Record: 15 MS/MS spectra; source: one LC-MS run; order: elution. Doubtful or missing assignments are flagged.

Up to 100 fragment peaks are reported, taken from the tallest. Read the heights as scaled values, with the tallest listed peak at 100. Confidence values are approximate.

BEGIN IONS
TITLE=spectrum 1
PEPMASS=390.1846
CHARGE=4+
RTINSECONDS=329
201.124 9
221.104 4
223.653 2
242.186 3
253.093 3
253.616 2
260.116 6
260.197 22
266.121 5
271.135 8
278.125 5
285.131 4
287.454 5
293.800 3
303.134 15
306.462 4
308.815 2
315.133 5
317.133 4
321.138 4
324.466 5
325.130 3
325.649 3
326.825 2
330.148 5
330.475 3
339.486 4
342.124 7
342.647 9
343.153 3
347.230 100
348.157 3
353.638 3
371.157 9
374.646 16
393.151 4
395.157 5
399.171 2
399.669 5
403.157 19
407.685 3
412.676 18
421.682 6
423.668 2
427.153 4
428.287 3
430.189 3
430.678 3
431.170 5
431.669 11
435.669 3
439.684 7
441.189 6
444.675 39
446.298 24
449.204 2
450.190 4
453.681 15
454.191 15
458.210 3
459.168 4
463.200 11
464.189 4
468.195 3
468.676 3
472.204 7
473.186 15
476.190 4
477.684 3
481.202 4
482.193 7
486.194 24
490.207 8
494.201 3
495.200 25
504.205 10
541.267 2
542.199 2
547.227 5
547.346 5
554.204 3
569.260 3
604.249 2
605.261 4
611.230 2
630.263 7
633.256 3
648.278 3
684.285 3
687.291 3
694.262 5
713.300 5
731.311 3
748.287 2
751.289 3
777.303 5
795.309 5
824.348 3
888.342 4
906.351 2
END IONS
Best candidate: (cam)-GHMAM(ox)HDGTTVSLK
Certainty: 25%
Also possible: -
Annotation: y3+ (347.23) | y4+ (446.30) | y2+ (260.20) | b4+ (454.19) | y5+ (547.35) | y2-H2O+ (242.19) | y4-H2O+ (428.29) | y4++ (223.65)

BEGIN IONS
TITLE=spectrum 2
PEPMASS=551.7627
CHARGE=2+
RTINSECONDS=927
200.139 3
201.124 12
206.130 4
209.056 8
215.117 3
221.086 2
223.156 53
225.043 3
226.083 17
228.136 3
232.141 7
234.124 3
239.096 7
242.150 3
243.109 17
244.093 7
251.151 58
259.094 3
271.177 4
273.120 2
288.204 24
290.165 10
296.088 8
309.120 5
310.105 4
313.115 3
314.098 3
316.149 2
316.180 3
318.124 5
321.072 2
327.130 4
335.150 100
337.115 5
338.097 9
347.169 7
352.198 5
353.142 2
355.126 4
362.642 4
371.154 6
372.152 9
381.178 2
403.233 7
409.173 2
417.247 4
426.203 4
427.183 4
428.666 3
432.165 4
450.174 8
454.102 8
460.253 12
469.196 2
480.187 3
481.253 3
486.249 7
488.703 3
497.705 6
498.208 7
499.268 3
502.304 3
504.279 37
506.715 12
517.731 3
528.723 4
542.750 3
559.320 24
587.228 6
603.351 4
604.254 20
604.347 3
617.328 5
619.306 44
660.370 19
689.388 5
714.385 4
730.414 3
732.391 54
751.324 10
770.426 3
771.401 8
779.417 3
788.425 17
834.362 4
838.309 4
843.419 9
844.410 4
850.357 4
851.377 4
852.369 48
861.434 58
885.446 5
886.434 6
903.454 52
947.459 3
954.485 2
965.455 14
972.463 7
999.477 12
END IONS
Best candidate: HLTFPGN(deam)C(cam)R
Certainty: 98%
Also possible: -
Chemical formula: C47H71N15O14S; Backbone bonds with an ion: 6 of 8
Annotation: y2+ (335.15) | b2+ (251.15) | a2+ (223.16) | y7+ (852.37) | y5+ (604.25) | y8+ (965.46) | y6+ (751.32) | y3+ (450.17) | y5-NH3+ (587.23) | b3+ (352.20) | y2-NH3+ (318.12) | y7-H2O+ (834.36) | y3-H2O+ (432.17) | b4-H2O+ (481.25) | b4+ (499.27) | p-H2O++ (542.75)

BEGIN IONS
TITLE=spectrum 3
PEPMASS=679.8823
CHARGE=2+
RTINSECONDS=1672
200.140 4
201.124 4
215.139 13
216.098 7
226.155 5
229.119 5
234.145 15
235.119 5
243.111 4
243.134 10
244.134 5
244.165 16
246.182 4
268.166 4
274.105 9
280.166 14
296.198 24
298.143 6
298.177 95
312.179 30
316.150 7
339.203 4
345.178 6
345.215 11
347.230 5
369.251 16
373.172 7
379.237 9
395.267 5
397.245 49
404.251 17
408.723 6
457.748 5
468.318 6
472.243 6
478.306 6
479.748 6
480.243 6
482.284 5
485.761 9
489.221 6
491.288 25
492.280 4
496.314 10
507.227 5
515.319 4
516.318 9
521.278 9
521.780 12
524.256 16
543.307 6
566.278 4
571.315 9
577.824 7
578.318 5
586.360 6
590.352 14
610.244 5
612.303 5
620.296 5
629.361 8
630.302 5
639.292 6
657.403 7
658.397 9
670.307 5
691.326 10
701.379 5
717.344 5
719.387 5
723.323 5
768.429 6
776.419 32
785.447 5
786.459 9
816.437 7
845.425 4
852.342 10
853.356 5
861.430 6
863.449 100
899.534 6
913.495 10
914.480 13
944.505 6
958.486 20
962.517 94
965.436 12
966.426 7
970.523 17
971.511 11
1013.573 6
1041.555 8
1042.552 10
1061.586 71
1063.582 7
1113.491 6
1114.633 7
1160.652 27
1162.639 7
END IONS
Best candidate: LETN(deam)LQAAGITPK as its M+2 isotope
Certainty: 30%
Also possible: LETNLQAAGITPK as its M+3 isotope, 25%; LETNLQ(deam)AAGITPK as its M+2 isotope, 20%
Annotation (first sequence): y2+ (244.17) | a2+ (215.14) | y3+ (345.22) | b2+ (243.13) | y5+ iso1 (516.32) | y7+ (657.40) | y6+ (586.36) | y8-NH3+ (768.43) | y10+ (1013.57) | y8+ (785.45) | y2-H2O+ (226.16) | y5+ (515.32)

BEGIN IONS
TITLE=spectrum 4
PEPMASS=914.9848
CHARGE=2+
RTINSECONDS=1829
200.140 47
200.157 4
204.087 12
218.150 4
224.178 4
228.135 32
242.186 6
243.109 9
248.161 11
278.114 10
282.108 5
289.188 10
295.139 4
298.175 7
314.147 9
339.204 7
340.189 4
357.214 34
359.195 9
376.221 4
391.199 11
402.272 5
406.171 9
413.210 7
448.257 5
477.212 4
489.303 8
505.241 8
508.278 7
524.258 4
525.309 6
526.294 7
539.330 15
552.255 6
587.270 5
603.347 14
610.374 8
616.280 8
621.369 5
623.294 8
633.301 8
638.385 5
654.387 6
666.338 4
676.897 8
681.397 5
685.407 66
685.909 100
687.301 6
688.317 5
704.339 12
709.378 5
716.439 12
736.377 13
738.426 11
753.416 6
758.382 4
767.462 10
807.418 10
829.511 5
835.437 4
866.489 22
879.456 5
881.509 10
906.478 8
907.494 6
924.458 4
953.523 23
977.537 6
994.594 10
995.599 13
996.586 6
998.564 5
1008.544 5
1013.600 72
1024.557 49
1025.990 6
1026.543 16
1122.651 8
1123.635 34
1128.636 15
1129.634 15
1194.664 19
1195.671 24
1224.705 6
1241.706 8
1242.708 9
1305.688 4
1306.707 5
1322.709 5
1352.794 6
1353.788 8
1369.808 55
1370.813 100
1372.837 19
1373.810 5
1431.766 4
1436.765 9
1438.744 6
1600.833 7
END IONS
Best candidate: NIYNQAVASGAGAAHIAAK as its M+2 isotope
Certainty: 99%
Also possible: -
Chemical formula: C79H127N25O25; Backbone bonds with an ion: 14 of 18
Annotation: y12+ (1024.56) | a2+ (200.14) | y13+ (1123.64) | b2+ (228.14) | y14+ iso1 (1195.67) | y11+ (953.52) | y10+ (866.49) | y14+ (1194.66) | y5+ (539.33) | b6+ (704.34) | b3+ (391.20) | y8+ (738.43) | y3+ (289.19) | y16+ (1436.77) | NQA internal (314.15) | YNQ internal (406.17) | b4+ (505.24) | y6+ (610.37) | b5+ (633.30) | b5-NH3+ (616.28) | y4+ (402.27) | y15+ (1322.71) | y2+ (218.15) | y15-NH3+ (1305.69) | YNQA internal (477.21)

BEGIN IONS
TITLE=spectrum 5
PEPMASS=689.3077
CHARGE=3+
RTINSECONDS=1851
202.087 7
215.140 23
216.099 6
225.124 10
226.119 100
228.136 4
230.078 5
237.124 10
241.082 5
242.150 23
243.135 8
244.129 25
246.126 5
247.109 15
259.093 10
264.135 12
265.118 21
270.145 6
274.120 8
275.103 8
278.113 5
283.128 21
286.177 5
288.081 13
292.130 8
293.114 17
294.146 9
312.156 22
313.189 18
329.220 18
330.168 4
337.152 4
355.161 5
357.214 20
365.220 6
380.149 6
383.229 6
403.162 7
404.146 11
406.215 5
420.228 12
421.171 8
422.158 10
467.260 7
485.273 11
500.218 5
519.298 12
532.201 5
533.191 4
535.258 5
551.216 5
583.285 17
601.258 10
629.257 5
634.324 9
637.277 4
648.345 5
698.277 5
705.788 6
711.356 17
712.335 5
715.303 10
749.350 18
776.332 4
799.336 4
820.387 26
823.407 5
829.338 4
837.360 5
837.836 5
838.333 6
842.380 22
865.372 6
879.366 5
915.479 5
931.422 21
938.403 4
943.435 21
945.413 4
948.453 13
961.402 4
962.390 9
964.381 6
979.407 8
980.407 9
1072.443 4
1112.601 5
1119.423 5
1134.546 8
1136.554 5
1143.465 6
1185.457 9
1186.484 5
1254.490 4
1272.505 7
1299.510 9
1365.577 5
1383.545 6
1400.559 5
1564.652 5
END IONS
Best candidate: ATALQYEEYNKENN(deam)NTY
Certainty: 25%
Also possible: ATALQYEEYNKEN(deam)NNTY, 25%; ATALQYEEYNKENNN(deam)TY, 15%; ATALQYEEYN(deam)KENNNTY, 5%
Annotation (first sequence): b3-H2O+ (226.12) | b3+ (244.13) | y2-H2O+ (265.12) | y2+ (283.13) | b4+ (357.21) | a4+ (329.22) | ALQ internal (313.19) | YEE-H2O internal (404.15) | b5+ (485.27) | YEE internal (422.16) | y8-NH3+ (980.41) | QYE internal (421.17) | y8-H2O+ (979.41) | y10-NH3+ (1272.51) | b5-H2O+ (467.26) | QYE-H2O internal (403.16) | y7-H2O+ (865.37) | y9-NH3+ (1143.47) | y3-NH3+ (380.15) | b12-NH3++ (712.34) | b6+ (648.35) | y11-H2O+ (1400.56) | TAL internal (286.18) | y15-H2O++ (938.40)

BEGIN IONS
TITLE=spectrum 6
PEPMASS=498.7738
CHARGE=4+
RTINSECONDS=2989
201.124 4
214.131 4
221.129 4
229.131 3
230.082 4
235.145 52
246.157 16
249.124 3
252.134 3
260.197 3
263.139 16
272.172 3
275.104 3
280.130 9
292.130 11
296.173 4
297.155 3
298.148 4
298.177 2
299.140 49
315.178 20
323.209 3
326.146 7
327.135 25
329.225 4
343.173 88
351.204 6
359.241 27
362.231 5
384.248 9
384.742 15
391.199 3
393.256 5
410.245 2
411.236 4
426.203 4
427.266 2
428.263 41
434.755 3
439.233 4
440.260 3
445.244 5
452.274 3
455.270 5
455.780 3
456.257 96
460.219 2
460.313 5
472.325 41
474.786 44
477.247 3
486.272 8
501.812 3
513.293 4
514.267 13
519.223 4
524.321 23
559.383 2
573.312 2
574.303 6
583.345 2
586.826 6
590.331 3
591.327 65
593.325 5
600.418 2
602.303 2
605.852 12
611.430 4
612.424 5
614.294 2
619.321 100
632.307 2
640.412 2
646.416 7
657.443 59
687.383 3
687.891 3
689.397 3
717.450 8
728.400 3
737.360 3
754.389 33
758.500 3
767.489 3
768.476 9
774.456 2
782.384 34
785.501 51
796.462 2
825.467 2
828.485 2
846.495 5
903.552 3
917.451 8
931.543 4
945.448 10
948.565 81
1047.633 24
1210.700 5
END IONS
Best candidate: RGEIYYYVYQK(cam)ILAR
Certainty: 90%
Also possible: -
Chemical formula: C94H142N24O24; Backbone bonds with an ion: 12 of 14
Annotation: b5+ (619.32) | b4+ (456.26) | b3+ (343.17) | y7+ (948.57) | a5+ (591.33) | y5+ (657.44) | YV-CO internal (235.15) | y6+ (785.50) | YY-CO internal (299.14) | y7++ (474.79) | a4+ (428.26) | y4+ (472.33) | b6+ (782.38) | a6+ (754.39) | y3+ (359.24) | YY internal (327.14) | y8+ (1047.63) | y8++ (524.32) | a3+ (315.18) | y2+ (246.16) | YV internal (263.14) | y6-NH3++ (384.74) | y9++ (605.85) | YQ internal (292.13) | b7+ (945.45) | y6-NH3+ (768.48) | a7+ (917.45) | b3-NH3+ (326.15) | y6++ (393.26) | y9+ (1210.70) | b4-NH3+ (439.23) | y7-NH3+ (931.54) | YYV internal (426.20) | b2+ (214.13) | y5++ (329.23) | y10++ iso1 (687.89) | y2-NH3+ (229.13) | y10++ (687.38) | YQK(cam)I internal (590.33) | VYQ internal (391.20) | YQK(cam) internal (477.25) | y5-NH3+ (640.41) | QK(cam)I internal (427.27)

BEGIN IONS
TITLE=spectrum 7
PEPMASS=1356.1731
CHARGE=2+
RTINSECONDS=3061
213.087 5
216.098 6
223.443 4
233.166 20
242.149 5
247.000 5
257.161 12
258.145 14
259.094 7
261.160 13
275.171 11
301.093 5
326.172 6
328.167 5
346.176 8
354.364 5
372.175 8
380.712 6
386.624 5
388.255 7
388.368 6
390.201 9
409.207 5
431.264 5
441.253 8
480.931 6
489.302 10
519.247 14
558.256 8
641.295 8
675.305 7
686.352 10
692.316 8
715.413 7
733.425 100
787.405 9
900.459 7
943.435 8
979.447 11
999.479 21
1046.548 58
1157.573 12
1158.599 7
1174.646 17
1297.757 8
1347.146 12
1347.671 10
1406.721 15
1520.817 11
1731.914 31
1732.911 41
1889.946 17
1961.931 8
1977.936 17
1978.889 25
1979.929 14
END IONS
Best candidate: FLEESSQGTPDLTMKPTDPFTIQK as its M+1 isotope
Certainty: 98%
Also possible: -
Chemical formula: C120H188N28O41S; Backbone bonds with an ion: 12 of 23
Annotation: y6+ (733.43) | y9+ (1046.55) | y15+ iso1 (1732.91) | y15+ (1731.91) | a2+ (233.17) | b18+ (1977.94) | y17+ (1889.95) | y10+ (1174.65) | y12+ (1406.72) | b4+ (519.25) | y2-NH3+ (258.15) | b2+ (261.16) | p-NH3++ (1347.15) | y2-H2O+ (257.16) | y2+ (275.17) | b9+ (979.45) | PDLTMK internal (686.35) | y4+ (489.30) | b3+ (390.20) | PDLTM internal (558.26) | PFT internal (346.18) | LEE internal (372.18) | y3+ (388.26) | b6-H2O+ (675.31) | EE internal (259.09) | y6-H2O+ (715.41) | PDL internal (326.17) | SQ internal (216.10) | IQ internal (242.15) | PFT-H2O internal (328.17) | PD internal (213.09)

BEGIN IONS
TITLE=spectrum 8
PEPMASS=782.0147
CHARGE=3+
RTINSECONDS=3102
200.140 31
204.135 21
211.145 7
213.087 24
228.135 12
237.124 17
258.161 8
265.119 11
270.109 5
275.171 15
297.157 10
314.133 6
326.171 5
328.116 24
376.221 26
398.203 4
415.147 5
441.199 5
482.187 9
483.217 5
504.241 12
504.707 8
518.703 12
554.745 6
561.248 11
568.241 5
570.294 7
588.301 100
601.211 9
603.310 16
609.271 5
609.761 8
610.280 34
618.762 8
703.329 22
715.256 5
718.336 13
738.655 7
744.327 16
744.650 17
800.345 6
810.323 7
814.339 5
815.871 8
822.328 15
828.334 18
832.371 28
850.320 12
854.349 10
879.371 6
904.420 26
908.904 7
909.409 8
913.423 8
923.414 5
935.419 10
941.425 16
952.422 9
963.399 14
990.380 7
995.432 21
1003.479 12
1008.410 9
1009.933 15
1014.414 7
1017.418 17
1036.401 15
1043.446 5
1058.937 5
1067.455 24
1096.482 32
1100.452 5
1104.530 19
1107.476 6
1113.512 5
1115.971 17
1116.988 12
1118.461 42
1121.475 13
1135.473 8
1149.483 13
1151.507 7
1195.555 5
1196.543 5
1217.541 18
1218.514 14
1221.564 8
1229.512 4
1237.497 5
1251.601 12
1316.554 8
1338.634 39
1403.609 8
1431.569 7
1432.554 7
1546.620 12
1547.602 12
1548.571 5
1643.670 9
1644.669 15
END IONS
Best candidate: LPDDSGEGGLWVTYEDPDTAGK with a sodium ion in place of a proton (+21.982 Da); the site is not settled
Certainty: 90%
Also possible: -
Annotation: y6+ (588.30) | y10+ (1118.46) | y4+ (376.22) | PDD internal (328.12) | y20++ (1067.46) | y7+ (703.33) | y2+ (204.14) | y11+ (1217.54) | b9+ (828.33) | y5-H2O++ (237.12) | y9+ (1017.42) | y21++ (1115.97) | b10+ (941.43) | y3+ (275.17) | y19++ (1009.93) | GGL internal (228.14) | y8+ (854.35) | PDDSGE internal (601.21) | y18++ (952.42) | a10+ (913.42) | y15++ (815.87) | y17++ iso1 (909.41) | y12+ (1403.61) | b9-H2O+ (810.32) | b2+ (211.15) | y6-H2O+ (570.29) | y17++ (908.90) | a9+ (800.35) | PDT internal (314.13) | y21-NH3++ (1107.48) | y11++ (609.27) | PDDS internal (415.15) | y20-NH3++ (1058.94) | y10-H2O+ (1100.45) | b4+ (441.20) | b3+ (326.17) | b10-H2O+ (923.41)

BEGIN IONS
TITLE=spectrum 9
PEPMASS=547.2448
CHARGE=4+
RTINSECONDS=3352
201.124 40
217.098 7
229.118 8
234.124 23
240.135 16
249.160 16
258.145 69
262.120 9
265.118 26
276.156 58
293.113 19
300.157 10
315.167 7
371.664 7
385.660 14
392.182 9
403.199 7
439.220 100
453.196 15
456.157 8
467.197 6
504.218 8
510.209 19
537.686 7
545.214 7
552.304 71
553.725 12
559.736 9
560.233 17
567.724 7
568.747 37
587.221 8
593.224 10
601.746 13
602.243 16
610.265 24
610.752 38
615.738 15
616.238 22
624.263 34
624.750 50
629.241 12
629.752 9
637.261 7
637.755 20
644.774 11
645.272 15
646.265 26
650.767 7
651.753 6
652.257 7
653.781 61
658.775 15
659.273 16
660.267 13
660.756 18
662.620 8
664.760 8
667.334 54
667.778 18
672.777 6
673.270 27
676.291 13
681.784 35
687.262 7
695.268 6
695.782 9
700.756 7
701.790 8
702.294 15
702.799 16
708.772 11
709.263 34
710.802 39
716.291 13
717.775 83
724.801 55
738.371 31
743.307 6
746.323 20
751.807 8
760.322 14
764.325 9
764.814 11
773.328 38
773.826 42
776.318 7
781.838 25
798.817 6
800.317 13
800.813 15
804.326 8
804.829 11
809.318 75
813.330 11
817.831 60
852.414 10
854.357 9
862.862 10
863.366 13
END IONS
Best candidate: none found

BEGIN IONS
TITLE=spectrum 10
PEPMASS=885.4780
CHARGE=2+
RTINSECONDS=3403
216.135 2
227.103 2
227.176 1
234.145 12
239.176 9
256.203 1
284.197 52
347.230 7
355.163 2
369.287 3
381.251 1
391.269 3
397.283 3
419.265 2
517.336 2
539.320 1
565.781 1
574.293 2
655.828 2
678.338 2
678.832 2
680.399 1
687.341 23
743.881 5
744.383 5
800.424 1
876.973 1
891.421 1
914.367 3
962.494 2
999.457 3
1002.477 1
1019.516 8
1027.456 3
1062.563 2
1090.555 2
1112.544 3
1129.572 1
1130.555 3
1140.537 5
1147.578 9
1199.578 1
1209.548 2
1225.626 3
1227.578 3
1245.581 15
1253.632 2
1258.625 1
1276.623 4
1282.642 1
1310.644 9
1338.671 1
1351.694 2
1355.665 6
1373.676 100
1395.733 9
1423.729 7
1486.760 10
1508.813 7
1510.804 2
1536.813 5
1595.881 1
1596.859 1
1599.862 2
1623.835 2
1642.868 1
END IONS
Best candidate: none found

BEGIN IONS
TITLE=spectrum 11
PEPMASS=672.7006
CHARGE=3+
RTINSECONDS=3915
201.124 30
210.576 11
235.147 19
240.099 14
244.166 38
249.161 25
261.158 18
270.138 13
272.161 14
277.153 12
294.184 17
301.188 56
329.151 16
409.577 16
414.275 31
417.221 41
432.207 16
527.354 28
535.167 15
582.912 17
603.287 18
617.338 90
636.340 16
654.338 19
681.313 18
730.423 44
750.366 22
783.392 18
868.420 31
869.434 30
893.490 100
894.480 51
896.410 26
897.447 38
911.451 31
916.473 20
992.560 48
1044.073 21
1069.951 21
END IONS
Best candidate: (cam)-ELSPVAEQLVYLSLGNAR
Certainty: 20%
Also possible: E(cam)LSPVAEQLVYLSLGNAR, 15%
Annotation (first sequence): y8+ (893.49) | y6+ (617.34) | y9+ (992.56) | y7+ (730.42) | y4+ (417.22) | b8+ (911.45) | b7+ (783.39) | b6-H2O+ (636.34) | a2+ (272.16)

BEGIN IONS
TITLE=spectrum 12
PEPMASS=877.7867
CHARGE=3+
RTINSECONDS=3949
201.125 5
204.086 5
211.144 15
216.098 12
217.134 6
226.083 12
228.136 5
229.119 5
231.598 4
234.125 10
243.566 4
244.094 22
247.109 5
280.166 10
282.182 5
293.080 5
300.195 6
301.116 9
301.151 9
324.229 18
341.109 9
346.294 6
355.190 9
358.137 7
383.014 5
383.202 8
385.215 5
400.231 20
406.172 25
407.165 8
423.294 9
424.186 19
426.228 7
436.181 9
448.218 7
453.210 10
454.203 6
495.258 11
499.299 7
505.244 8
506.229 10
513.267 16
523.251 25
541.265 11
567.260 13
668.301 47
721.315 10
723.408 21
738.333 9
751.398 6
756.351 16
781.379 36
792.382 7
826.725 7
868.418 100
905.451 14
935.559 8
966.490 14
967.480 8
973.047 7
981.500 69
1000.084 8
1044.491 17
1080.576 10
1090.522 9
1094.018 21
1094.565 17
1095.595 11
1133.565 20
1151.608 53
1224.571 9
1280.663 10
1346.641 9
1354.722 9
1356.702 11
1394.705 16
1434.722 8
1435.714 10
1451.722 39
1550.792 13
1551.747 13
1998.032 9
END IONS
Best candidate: ENPTVSQPLLVGNEGLLSLTNYDR as its M+2 isotope
Certainty: 80%
Also possible: ENPTVSQ(deam)PLLVGNEGLLSLTNYDR as its M+1 isotope, 5%
Annotation (first sequence): y7+ (868.42) | y8+ (981.50) | y10+ (1151.61) | y5+ (668.30) | y13+ (1451.72) | y6+ (781.38) | b5-H2O+ (523.25) | b2+ (244.09) | b4-H2O+ (424.19) | PLL internal (324.23) | y9+ (1094.57) | b7+ (756.35) | y12+ (1394.71) | a5+ (513.27) | PL internal (211.14) | b9+ (966.49) | y14+ (1550.79) | y4+ (567.26) | b2-H2O+ (226.08) | a2+ (216.10) | b5+ (541.27) | y3+ (453.21) | y11+ (1280.66) | y3-NH3+ (436.18) | b7-H2O+ (738.33) | PLLV internal (423.29) | GNE internal (301.12) | GNEG internal (358.14) | TV internal (201.13)

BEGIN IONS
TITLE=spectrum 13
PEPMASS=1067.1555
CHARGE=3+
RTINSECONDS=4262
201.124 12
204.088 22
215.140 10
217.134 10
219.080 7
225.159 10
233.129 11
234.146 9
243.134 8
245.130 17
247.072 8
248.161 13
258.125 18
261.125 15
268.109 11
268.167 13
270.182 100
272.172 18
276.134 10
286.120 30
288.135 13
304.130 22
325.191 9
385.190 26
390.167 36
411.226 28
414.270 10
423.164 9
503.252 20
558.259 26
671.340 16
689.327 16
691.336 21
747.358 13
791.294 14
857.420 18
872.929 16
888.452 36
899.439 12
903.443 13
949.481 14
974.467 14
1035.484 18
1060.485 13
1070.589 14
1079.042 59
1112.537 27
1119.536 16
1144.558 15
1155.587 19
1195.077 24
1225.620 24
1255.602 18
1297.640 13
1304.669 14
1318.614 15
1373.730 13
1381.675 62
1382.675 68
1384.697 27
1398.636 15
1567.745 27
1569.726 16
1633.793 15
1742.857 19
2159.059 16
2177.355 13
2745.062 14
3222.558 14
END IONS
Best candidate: WTVC(cam)M(ox)DTMPLGFPFDRPIDETNFYTK as its M+2 isotope
Certainty: 45%
Also possible: W(ox)TVC(cam)MDTMPLGFPFDRPIDETNFYTK as its M+2 isotope, 40%
Annotation (first sequence): y18++ (1079.04) | y3+ (411.23) | y9-H2O+ (1112.54) | y20++ (1195.08) | y14+ (1742.86) | y19++ (1144.56) | b6-H2O+ (791.29) | p-H2O+++ (1060.49) | b2+ (288.14) | y2+ (248.16)

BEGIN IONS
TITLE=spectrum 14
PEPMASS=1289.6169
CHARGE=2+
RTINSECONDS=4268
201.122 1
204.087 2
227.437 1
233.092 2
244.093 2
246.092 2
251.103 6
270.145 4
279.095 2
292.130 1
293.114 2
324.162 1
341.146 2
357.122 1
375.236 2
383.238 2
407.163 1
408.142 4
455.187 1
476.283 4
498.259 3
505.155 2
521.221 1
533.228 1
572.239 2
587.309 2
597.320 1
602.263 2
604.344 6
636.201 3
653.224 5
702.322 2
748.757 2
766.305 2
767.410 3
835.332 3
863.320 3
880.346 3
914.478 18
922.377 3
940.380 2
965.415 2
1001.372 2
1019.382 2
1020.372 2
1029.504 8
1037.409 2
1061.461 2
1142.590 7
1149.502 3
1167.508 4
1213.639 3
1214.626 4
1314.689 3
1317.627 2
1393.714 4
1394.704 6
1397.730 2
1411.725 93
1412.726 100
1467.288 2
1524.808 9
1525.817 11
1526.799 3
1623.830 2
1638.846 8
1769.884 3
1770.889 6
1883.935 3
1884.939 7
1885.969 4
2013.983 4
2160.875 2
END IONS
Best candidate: SSINYEN(deam)MNIPTALDFYQTSLR
Certainty: 80%
Also possible: SSIN(deam)YENMNIPTALDFYQTSLR, 10%
Annotation (first sequence): y12+ iso1 (1412.73) | y12+ (1411.73) | y7+ (914.48) | y13+ iso1 (1525.82) | y13+ (1524.81) | y14+ (1638.85) | y8+ (1029.50) | y9+ (1142.59) | y16+ (1884.94) | y12-NH3+ (1394.70) | y5+ (604.34) | y15+ iso1 (1770.89) | y17+ (2013.98) | y4+ (476.28) | b10+ (1167.51) | y12-H2O+ (1393.71) | YEN(deam) internal (408.14) | b3-H2O+ (270.15) | y10+ (1213.64) | y11+ (1314.69) | y15+ (1769.88) | b8-H2O+ (922.38) | y6+ (767.41) | b10-H2O+ (1149.50) | PTALD internal (498.26) | y3+ (375.24) | YE internal (293.11) | b8+ (940.38) | y5-NH3+ (587.31) | MN internal (246.09) | YQ internal (292.13)

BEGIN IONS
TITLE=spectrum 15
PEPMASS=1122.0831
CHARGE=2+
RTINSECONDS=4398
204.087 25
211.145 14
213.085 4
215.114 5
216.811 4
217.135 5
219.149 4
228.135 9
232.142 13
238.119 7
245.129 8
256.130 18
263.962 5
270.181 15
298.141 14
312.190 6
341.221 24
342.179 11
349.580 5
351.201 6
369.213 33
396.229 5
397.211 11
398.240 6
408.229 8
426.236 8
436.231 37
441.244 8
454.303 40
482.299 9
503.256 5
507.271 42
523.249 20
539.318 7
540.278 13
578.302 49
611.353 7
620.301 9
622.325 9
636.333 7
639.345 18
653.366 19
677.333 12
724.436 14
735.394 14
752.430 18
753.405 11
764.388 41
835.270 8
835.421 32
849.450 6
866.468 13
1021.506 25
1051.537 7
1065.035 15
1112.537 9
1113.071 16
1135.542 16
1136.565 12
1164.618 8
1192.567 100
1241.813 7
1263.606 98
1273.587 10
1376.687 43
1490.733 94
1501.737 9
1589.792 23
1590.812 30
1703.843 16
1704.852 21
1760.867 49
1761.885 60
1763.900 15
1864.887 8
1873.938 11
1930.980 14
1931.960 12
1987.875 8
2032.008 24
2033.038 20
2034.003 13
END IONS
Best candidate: LPTGLGNVNLAGNWAWAAGFGR as its M+1 isotope
Certainty: 99%
Also possible: -
Chemical formula: C103H152N30O27; Backbone bonds with an ion: 19 of 21
Annotation: y11+ (1192.57) | y12+ (1263.61) | y14+ (1490.73) | y17+ iso1 (1761.89) | y17+ (1760.87) | y6+ (578.30) | y13+ (1376.69) | y5+ (507.27) | y7+ (764.39) | a5+ (454.30) | y4+ (436.23) | b4+ (369.21) | y8+ (835.42) | y9+ (1021.51) | y20+ (2032.01) | a4+ (341.22) | y15+ (1589.79) | y16+ iso1 (1704.85) | b7+ (653.37) | b8+ (752.43) | PTG internal (256.13) | p-NH3++ (1113.07) | y16+ (1703.84) | y10+ (1135.54) | y21++ (1065.04) | b2+ (211.15) | y19+ (1930.98) | b8-NH3+ (735.39) | a8+ (724.44) | b9+ (866.47) | PTGLGN internal (540.28) | y2+ (232.14) | GLGN internal (342.18) | y18+ (1873.94) | b5+ (482.30) | NL internal (228.14) | PTGLG internal (426.24) | NVNL internal (441.24) | b7-NH3+ (636.33) | PTG-H2O internal (238.12) | b6+ (539.32) | b4-H2O+ (351.20) | b9-NH3+ (849.45) | VNLA internal (398.24) | b3+ (312.19) | y2-NH3+ (215.11)

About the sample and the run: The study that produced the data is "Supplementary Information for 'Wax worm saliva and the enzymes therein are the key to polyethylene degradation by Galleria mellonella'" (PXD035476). The sample material stems from Galleria mellonella. Saliva diluted in Tris-Cl/NaCl/DTT/glycerol buffer; tryptic peptides separated on Easy-nLC 1000 with PepMap C18 (15 cm), 60 min gradient; Q Exactive HF, data-dependent top-15 HCD, positive mode; Sequest/Proteome Discoverer search. The sample: material: saliva; time: larva; medium: beeswax. The peptides result from digestion with trypsin. MS used: Q Exactive HF.